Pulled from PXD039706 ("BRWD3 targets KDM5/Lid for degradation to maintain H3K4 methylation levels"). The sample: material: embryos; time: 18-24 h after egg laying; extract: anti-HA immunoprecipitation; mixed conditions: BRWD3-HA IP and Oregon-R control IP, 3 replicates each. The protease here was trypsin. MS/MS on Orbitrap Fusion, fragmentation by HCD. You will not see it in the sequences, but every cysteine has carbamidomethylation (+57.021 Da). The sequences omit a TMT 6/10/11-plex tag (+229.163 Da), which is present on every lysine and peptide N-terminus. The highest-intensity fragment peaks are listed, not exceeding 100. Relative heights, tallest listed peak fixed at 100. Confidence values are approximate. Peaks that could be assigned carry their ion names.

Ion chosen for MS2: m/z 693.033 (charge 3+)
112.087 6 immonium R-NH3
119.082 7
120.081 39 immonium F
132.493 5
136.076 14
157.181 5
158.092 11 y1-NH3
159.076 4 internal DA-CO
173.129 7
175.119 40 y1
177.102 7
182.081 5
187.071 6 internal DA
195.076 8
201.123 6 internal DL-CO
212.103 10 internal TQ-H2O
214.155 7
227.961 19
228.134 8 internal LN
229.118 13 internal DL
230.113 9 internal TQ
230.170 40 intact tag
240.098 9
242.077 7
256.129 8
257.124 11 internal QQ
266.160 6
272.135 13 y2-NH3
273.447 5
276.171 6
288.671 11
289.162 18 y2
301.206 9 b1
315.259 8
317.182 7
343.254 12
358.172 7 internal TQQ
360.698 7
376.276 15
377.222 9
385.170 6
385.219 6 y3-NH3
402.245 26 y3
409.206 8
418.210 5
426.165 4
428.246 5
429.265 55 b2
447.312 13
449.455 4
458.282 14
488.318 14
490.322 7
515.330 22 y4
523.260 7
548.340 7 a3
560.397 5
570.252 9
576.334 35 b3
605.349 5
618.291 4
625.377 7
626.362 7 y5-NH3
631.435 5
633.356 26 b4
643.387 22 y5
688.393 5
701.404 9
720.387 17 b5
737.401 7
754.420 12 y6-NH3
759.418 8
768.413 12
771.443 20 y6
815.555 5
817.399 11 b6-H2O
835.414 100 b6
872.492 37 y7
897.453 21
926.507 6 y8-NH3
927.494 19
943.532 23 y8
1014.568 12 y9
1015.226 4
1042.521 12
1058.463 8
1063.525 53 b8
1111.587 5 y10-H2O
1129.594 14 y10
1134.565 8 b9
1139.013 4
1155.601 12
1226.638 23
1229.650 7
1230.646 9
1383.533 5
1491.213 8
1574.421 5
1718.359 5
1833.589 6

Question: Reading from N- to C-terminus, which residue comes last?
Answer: Arginine, i.e. R.

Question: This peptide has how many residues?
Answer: The peptide is 17 residues long.

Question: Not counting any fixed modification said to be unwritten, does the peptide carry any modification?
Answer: Negative.

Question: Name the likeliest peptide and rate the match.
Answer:
1) AQFGSDLDAATQQLLNR [high]

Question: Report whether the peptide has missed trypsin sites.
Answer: No, none.

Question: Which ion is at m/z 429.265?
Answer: The ion b2 gives the peak at m/z 429.265; it corresponds to the first 2 residues (AQ), charge 1+.

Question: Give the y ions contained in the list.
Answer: y1, y2, y3, y4, y5, y6, y7, y8, y9 and y10.

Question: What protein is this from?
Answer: ATP synthase subunit alpha, mitochondrial (blw, P35381), residues 446 to 462.